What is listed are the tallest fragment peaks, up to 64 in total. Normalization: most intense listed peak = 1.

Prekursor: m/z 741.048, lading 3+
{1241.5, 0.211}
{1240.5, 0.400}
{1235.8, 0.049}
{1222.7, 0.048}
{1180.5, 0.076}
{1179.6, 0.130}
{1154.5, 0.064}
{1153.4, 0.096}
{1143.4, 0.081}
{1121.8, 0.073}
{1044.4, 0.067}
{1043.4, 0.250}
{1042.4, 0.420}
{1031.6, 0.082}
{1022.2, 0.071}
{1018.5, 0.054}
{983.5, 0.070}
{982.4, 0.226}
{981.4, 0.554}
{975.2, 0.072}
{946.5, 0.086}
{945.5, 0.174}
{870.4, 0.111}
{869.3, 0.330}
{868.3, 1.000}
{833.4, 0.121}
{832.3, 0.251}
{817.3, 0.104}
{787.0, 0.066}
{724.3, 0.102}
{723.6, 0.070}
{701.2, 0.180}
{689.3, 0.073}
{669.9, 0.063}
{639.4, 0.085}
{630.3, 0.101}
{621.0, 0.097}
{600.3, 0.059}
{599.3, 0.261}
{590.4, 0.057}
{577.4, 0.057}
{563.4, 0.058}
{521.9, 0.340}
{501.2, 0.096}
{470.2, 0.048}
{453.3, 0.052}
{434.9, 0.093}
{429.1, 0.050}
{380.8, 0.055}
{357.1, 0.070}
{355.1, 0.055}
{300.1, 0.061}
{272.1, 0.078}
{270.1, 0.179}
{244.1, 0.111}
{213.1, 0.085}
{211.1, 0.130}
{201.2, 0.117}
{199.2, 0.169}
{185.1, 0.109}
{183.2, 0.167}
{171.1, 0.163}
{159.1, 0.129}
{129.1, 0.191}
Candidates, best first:
  LRSIEPGDIPTPLMAEYYR | 99%
Share of listed intensity explained: 65% | Bond coverage: 12 of 18 | Order not shown by the fragments: L1-R2, P6-D8, A15-E16, Y17-R19
Interpreted peaks: 868.3 [b8], 981.4 [b9], 1042.4 [y8], 1240.5 [y10], 521.9 [y8^2+], 869.3 [b8 iso1], 599.3 [b5], 832.3 [y6], 1043.4 [y8 iso1], 982.4 [b9 iso1], 1241.5 [y10 iso1], 701.2 [y5], 270.1 [b2], 945.5 [y7], 1179.6 [b11], 833.4 [y6 iso1], 621.0 [y10^2+], 501.2 [y3], 434.9 [b8^2+], 946.5 [y7 iso1], 1143.4 [y9], 1180.5 [b11 iso1], 357.1 [b3], 300.1 [b5^2+], 600.3 [b5 iso1], 590.4 [b11^2+], 453.3 [b4-NH3], 470.2 [b4]

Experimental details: Proteolysis was carried out with trypsin. Acquired on Orbitrap Fusion with HCD. Fragments were measured at unit resolution, so match them within 0.5 m/z.